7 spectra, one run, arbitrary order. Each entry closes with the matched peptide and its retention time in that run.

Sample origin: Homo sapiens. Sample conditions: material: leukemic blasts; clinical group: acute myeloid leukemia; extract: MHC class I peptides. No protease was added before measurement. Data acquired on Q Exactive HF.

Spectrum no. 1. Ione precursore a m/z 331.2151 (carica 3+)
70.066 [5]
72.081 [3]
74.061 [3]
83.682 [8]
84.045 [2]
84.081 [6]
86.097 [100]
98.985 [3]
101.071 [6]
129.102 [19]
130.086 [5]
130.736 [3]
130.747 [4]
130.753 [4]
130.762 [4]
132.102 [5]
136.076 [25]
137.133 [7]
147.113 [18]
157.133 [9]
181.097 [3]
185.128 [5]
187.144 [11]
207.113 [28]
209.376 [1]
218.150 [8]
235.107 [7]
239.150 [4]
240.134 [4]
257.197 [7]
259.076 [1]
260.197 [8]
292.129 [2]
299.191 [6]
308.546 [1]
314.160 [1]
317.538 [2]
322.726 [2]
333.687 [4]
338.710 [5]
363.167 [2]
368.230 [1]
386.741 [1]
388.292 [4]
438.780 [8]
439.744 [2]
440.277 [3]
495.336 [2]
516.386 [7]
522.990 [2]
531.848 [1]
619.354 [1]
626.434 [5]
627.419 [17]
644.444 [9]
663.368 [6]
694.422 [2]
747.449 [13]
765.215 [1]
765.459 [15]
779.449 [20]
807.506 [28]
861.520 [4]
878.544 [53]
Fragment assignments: {"y1": 132.102, "y2": 260.197, "y3": 388.292, "y4": 516.386, "y5": 644.444, "y5^2": 322.726, "y6": 807.506, "y7": 878.544, "b2": 185.128, "y5-17": 627.419, "y7-17": 861.520, "a2": 157.133, "int(AY-28)": 207.113, "int(AY)": 235.107, "int(KK)": 257.197, "int(YQ)": 292.129, "int(AYQ)": 363.167, "imm Q-17": 84.045, "imm K-17": 84.081, "imm L/I": 86.097, "imm Q": 101.071, "imm Y": 136.076}
Suggested sequence: IAYQKKKL, 0.99
Elution time: 19.0 minutes

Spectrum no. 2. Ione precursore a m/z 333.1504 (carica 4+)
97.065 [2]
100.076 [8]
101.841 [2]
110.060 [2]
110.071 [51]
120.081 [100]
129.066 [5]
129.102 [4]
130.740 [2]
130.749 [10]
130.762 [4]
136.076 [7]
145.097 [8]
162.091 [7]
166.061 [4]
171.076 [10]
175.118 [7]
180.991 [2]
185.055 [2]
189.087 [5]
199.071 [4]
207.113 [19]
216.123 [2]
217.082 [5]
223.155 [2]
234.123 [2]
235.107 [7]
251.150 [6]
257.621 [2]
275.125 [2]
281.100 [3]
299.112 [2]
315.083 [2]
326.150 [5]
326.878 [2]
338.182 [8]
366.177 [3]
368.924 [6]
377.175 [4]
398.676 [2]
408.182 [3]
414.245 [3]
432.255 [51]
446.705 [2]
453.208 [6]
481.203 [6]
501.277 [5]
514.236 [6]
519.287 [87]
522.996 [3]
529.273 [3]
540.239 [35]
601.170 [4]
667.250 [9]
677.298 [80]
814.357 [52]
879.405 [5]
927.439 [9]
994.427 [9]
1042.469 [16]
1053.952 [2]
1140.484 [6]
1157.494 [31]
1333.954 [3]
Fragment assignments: {"y2": 338.182, "y3": 453.208, "y4": 540.239, "y5": 677.298, "y6": 814.357, "y7": 927.439, "y8": 1042.469, "y9": 1157.494, "y6-18^2": 398.676, "a2": 145.097, "int(TD-28)": 189.087, "int(TD-18)": 199.071, "int(TD)": 217.082, "int(LH-28)": 223.155, "int(LH)": 251.150, "int(HH)": 275.125, "int(DLH)": 366.177, "int(DDLH)": 481.203, "imm H": 110.071, "imm Y": 136.076}
Suggested sequence: ATDDLHHSDRY, 0.99
Elution time: 18.6 minutes

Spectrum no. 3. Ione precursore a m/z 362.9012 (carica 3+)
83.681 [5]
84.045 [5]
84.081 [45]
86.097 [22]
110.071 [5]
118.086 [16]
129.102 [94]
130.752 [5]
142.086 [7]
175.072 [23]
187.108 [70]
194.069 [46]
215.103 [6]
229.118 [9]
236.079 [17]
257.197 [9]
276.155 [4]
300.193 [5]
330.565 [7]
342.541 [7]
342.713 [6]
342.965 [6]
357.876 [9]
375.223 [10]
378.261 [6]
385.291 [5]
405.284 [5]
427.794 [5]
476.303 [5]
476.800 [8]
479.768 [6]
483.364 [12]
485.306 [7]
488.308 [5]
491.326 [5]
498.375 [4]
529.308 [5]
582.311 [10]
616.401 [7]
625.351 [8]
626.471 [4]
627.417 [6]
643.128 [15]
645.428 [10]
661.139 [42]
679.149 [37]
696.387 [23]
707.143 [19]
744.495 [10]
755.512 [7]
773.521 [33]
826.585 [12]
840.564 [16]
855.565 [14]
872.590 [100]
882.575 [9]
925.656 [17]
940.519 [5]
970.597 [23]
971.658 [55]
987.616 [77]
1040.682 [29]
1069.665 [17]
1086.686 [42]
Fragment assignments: {"y1": 118.086, "y3": 375.223, "y4": 488.308, "y5": 616.401, "y6": 744.495, "y7": 872.590, "y8": 971.658, "b2": 215.103, "b5^2": 300.193, "b7": 840.564, "b8^2": 485.306, "y2-18": 229.118, "y7-17": 855.565, "y7-18^2": 427.794, "b8-18^2": 476.303, "a2": 187.108, "prec": 1086.686, "int(KKK)": 385.291, "int(KKKI)": 498.375, "imm E-18": 84.045, "imm K-17": 84.081, "imm L/I": 86.097}
Suggested sequence: DVKKKIKEV, 0.95
Elution time: 16.3 minutes

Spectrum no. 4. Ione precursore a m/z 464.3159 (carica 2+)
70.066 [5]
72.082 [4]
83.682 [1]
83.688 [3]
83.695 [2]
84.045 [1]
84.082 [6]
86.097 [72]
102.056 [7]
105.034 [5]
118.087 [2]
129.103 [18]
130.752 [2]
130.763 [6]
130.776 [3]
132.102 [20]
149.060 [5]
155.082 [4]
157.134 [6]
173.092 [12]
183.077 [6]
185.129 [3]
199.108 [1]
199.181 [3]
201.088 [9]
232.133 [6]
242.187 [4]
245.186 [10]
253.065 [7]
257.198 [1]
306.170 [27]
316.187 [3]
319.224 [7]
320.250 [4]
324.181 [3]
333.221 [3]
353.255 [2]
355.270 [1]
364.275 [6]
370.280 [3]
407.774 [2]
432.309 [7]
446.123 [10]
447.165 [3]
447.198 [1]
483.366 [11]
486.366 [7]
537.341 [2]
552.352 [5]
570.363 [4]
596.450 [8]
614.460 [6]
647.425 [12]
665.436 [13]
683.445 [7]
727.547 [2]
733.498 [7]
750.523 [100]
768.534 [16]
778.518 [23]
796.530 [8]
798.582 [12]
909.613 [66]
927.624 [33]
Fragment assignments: {"y1": 132.102, "y2": 245.186, "y4": 486.366, "y5": 614.460, "y6": 727.547, "y6^2": 364.275, "y7": 798.582, "b2": 201.088, "b5": 570.363, "b6": 683.445, "b7": 796.530, "b2-18": 183.077, "b5-18": 552.352, "b6-18": 665.436, "b6-18^2": 333.221, "b7-18": 778.518, "a1": 102.056, "a2": 173.092, "a7": 768.534, "prec": 927.624, "int(KLI)": 355.270, "int(LKK)": 370.280, "int(LKKL)": 483.366, "imm E-18": 84.045, "imm K-17": 84.082, "imm L/I": 86.097}
Suggested sequence: EALKKLIL, 0.95
Elution time: 65.4 minutes

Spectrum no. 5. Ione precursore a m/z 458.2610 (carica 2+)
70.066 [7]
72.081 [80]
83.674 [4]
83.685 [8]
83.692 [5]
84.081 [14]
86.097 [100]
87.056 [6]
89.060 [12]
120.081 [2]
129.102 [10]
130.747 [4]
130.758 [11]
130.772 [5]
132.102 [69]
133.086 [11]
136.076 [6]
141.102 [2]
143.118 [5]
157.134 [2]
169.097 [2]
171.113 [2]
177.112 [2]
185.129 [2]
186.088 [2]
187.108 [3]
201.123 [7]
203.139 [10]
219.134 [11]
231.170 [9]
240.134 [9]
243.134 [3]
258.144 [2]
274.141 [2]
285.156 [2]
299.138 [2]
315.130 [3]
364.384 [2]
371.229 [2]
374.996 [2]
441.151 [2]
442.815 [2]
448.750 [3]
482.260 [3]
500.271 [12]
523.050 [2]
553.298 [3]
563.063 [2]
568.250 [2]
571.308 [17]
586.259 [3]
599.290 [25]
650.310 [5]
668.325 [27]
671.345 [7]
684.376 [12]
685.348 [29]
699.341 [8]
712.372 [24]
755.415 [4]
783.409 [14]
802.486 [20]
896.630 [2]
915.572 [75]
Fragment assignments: {"y1": 132.102, "y2": 231.170, "b2": 258.144, "b3": 371.229, "b4": 500.271, "b5": 571.308, "b6": 685.348, "b2-18": 240.134, "b4-18": 482.260, "b5-18": 553.298, "b6-17": 668.325, "int(AN)": 186.088, "int(EL)": 243.134, "int(ANV)": 285.156, "int(EAN)": 315.130, "imm V": 72.081, "imm K-17": 84.081, "imm L/I": 86.097, "imm N": 87.056}
Suggested sequence: KELEANVL, 0.99
Elution time: 52.4 minutes

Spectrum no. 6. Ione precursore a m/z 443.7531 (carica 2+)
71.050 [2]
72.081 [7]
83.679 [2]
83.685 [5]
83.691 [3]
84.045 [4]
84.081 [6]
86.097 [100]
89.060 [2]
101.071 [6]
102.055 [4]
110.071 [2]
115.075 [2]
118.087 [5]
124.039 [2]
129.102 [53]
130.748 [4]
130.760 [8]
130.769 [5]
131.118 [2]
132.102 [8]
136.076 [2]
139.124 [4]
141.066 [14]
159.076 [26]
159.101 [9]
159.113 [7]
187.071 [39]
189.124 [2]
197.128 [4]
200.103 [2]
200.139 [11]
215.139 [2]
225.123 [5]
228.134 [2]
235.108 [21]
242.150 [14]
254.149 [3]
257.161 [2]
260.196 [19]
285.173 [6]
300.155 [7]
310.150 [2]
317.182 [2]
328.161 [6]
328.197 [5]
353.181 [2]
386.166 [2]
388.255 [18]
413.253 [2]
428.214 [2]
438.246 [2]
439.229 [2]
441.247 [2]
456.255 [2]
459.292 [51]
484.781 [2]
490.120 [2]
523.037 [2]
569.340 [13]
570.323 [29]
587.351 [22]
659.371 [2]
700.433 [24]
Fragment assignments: {"y1": 132.102, "y2": 260.196, "y4": 388.255, "y5": 459.292, "y6": 587.351, "y7": 700.433, "b2": 187.071, "b3": 300.155, "b4": 428.214, "y6-17": 570.323, "a2": 159.076, "int(QA)": 200.103, "int(AK)": 200.139, "int(IQ)": 242.150, "int(GAK)": 257.161, "int(QAGA)": 328.161, "int(AGAK)": 328.197, "imm E-18": 84.045, "imm K-17": 84.081, "imm L/I": 86.097, "imm Q": 101.071, "imm E": 102.055}
Suggested sequence: GEIQAGAKL, 0.99
Elution time: 40.8 minutes

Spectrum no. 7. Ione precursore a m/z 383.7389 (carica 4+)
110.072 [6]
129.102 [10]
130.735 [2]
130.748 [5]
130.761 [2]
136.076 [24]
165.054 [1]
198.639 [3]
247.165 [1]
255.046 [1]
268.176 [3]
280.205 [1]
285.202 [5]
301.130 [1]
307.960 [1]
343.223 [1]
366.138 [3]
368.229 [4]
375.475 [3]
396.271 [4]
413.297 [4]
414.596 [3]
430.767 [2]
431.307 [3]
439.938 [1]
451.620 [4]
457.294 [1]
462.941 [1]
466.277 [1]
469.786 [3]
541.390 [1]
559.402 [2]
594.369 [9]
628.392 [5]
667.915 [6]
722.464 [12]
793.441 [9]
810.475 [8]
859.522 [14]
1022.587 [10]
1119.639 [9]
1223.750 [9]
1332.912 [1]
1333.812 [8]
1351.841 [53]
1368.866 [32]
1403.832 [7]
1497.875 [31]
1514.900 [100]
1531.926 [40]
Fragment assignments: {"y3": 466.277, "y4": 594.369, "y5": 722.464, "y6": 859.522, "y7": 1022.587, "y8": 1119.639, "y10": 1403.832, "b2": 285.202, "b3": 413.297, "b6": 810.475, "b7^2": 469.786, "b2-17": 268.176, "b3-17": 396.271, "b3-17^2": 198.639, "b4-17^2": 247.165, "b6-17": 793.441, "prec": 1531.926, "int(KKRK)": 541.390, "imm H": 110.072, "imm Y": 136.076}
Suggested sequence: KRKPYHKKRKY, 0.99
Elution time: 4.8 minutes